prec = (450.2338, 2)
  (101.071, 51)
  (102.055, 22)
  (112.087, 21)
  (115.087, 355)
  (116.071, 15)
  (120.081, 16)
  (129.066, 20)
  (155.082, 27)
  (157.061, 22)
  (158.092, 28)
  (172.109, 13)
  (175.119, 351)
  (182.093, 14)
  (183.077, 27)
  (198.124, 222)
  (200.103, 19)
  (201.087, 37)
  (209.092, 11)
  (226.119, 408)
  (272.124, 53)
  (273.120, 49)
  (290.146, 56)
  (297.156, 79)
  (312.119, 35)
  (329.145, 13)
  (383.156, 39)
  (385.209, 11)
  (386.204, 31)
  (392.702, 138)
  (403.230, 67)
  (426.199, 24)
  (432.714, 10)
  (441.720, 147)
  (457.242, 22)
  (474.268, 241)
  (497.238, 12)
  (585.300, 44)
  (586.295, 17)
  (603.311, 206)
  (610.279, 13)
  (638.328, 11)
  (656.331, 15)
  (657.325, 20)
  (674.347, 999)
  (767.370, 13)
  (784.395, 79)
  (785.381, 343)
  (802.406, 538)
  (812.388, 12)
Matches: {"QPAEELGR": 0.70}
Neutral mass: 898.453 Da
Fragment matches:
175.119  y1
474.268  y4
603.311  y5
674.347  y6
386.204  y7++
226.119  b2
297.156  b3
426.199  b4
158.092  y1-NH3
457.242  y4-NH3
585.300  y5-H2O
656.331  y6-H2O
657.325  y6-NH3
209.092  b2-NH3
101.071  a1
198.124  a2
441.720  prec-NH3++
183.077  int. AE-H2O
201.087  int. AE
102.055  E immonium
112.087  R-NH3 immonium

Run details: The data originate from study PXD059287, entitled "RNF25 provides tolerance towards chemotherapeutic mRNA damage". The sample was prepared from Homo sapiens. Sample conditions: strain: HAP1; material: cells; dose: 5 µM; time: 4 hours; extract: diGly (ubiquitin remnant) peptide enrichment. Enzymatic digestion was performed using trypsin. Setup: Q Exactive Plus, HCD.